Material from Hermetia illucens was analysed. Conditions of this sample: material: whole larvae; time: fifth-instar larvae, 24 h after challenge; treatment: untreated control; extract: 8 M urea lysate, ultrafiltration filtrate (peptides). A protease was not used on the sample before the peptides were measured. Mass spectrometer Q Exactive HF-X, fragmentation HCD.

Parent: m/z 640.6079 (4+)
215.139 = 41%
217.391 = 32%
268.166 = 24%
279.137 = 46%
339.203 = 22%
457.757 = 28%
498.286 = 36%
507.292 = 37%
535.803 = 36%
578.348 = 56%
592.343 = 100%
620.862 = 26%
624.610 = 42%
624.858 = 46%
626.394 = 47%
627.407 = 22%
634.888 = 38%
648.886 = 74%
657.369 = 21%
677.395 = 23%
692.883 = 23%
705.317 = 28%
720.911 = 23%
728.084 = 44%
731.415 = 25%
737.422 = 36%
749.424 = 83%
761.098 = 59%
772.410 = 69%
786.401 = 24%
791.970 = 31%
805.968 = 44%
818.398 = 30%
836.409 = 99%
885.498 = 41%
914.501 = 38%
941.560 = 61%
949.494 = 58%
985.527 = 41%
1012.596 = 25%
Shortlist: {"[Acetyl]-ASKARTEKVGIIGSGLIGRSWAM[Oxidation]L": "fairly confident"}
Matched intensity: 68%; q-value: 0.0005; Protein match: Lambda-crystallin (HERILL_LOCUS1102, A0A7R8YPV7); Residues: 2-25; Taxon: Hermetia illucens
Peaks accounted for:
215.139 = 41% <y2-CH4SO>
217.391 = 32% <unassigned>
268.166 = 24% <unassigned>
279.137 = 46% <y2>
339.203 = 22% <unassigned>
457.757 = 28% <b8²⁺>
498.286 = 36% <b9-H2O²⁺>
507.292 = 37% <b9²⁺>
535.803 = 36% <b10²⁺>
578.348 = 56% <unassigned>
592.343 = 100% <b11²⁺>
620.862 = 26% <unassigned>
624.610 = 42% <prec-CH4SO⁴⁺>
624.858 = 46% <prec-CH4SO⁴⁺ isotope>
626.394 = 47% <unassigned>
627.407 = 22% <unassigned>
634.888 = 38% <unassigned>
648.886 = 74% <b12²⁺>
657.369 = 21% <b6>
677.395 = 23% <b13²⁺>
692.883 = 23% <unassigned>
705.317 = 28% <unassigned>
720.911 = 23% <b14²⁺>
728.084 = 44% <unassigned>
731.415 = 25% <unassigned>
737.422 = 36% <b21³⁺>
749.424 = 83% <b15²⁺>
761.098 = 59% <b22³⁺>
772.410 = 69% <y7-CH4SO>
786.401 = 24% <unassigned>
791.970 = 31% <unassigned>
805.968 = 44% <b16²⁺>
818.398 = 30% <y7-H2O>
836.409 = 99% <y7>
885.498 = 41% <y8-CH4SO>
914.501 = 38% <b8>
941.560 = 61% <unassigned>
949.494 = 58% <y8>
985.527 = 41% <unassigned>
1012.596 = 25% <b20²⁺>